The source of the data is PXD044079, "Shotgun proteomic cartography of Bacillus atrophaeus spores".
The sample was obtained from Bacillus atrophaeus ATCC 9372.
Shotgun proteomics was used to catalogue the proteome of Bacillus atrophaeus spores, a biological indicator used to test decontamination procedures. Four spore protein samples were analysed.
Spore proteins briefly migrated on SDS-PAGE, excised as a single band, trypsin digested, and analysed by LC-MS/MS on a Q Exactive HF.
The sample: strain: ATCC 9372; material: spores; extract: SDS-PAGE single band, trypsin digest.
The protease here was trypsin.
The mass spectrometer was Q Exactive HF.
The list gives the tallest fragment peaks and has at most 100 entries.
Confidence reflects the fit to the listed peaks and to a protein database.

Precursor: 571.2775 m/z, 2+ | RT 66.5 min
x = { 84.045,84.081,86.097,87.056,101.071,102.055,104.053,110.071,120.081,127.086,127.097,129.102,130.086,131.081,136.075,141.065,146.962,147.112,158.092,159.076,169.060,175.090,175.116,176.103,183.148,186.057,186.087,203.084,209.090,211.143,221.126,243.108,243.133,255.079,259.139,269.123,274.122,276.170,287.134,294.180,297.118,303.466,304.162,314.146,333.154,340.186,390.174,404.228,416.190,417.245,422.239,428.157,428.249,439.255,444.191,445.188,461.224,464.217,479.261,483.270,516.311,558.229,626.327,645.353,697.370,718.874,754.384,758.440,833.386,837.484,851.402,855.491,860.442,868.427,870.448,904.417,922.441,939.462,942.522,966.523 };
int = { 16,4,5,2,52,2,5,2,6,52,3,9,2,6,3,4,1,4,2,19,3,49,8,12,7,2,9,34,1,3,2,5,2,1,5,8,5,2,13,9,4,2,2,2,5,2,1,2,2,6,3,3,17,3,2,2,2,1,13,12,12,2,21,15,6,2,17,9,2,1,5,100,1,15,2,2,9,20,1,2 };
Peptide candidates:
  AMANGAFGQFK (99%)
PTMs: none | Formula: C51H76N14O14S | Error: +1.6 ppm | Explained intensity: 46% | Bond coverage: 9 of 10 | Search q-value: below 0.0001 | From protein: YugJ (BATR1942_13530, A0ABN3ZCA4) | Neutral mass: 1140.540 Da | Order not fixed by the main ion series: A1-M2
Annotation:
m/z 84.045: immonium Q-NH3
m/z 84.081: immonium K-NH3
m/z 87.056: immonium N
m/z 101.071: immonium Q
m/z 104.053: immonium M
m/z 120.081: immonium F
m/z 129.102: y1-H2O+
m/z 130.086: y1-NH3+
m/z 147.112: y1+
m/z 175.090: a2+
m/z 203.084: b2+
m/z 243.108: int(ANG)
m/z 274.122: b3+
m/z 276.170: y2-H2O+
m/z 294.180: y2+
m/z 314.146: int(ANGA)
m/z 333.154: int(FGQ)
m/z 390.174: int(NGAF)
m/z 404.228: y3-H2O+
m/z 422.239: y3+
m/z 428.157: b5-NH3+
m/z 445.188: b5+
m/z 479.261: y4+
m/z 626.327: y5+
m/z 697.370: y6+
m/z 754.384: y7+
m/z 851.402: y8-NH3+
m/z 868.427: y8+
m/z 922.441: y9-NH3+
m/z 939.462: y9+
Probably co-isolated: TGQPLEVIER (2+, m/z 571.31): b2+ 159.076, b3+ 287.134, y2+ 304.162, y3+ 417.245, y4+ 516.311, y5+ 645.353, y6+ 758.440, y7+ 855.491